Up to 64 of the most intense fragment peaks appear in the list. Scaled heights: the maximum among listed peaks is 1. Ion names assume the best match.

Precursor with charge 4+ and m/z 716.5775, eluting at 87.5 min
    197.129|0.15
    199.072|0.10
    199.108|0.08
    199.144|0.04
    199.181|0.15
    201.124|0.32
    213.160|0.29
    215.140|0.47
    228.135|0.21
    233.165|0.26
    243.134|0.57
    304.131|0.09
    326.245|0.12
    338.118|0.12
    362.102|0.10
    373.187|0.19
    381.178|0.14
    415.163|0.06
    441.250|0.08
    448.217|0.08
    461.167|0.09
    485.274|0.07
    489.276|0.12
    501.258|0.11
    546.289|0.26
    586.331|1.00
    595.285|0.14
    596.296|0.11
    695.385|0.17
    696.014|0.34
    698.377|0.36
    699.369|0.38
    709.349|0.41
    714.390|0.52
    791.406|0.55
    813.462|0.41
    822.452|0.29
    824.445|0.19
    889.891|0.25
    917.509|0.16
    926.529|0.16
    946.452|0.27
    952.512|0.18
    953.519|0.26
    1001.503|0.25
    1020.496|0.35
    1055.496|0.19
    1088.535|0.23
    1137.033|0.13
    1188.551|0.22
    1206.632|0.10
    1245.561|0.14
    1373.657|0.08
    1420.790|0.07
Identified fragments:
y15²⁺: 946.45
y14²⁺: 889.89
y19²⁺: 1188.55
y17²⁺: 1055.50
y10: 1245.56
y18²⁺: 1137.03
y11: 1373.66
y3: 441.25
Sequence: TGESLCYAFIEFEKEEDCEKAFFK
Certainty: good
Modifications: none
Chemical formula: C130H187N27O42S2
Calculated monoisotopic mass: 2862.2768 Da
Explained intensity: 11%
Bonds covered: 8 of 23
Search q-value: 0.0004
Source protein: Peptidyl-prolyl cis-trans isomerase-like 4 (Ppil4, Q9CXG3)
Protein positions: 277-300
Measured neutral mass: 2862.281 Da

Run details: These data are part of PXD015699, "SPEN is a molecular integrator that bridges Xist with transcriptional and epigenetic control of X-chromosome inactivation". Organism(s): Mus musculus. Experimental condition: material: nuclear extract; extract: GFP-trap immunoprecipitate. For digestion, trypsin was used. Acquisition: HCD on Q Exactive HF-X.